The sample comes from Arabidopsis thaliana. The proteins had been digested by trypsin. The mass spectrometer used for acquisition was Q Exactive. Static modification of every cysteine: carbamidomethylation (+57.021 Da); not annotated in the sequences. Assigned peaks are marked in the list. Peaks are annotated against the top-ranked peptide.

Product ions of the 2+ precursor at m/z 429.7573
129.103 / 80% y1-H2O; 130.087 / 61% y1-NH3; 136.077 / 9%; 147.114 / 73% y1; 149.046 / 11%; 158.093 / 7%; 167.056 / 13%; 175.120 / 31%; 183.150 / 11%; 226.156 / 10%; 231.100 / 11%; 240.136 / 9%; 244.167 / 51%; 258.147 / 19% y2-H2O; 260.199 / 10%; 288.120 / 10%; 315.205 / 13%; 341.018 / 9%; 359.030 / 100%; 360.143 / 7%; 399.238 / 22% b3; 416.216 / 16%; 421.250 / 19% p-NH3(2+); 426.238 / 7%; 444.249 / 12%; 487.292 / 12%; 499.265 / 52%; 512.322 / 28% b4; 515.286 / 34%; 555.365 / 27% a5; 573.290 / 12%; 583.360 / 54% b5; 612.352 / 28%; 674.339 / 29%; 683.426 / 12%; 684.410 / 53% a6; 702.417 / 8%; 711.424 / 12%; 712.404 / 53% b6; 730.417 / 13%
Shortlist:
1) RLELAEK, 99%
Mods: none
Molecular formula: C37H67N11O12
Precursor mass error: +3.5 ppm
Bond coverage: 4 of 6
Neutral mass: 857.500 Da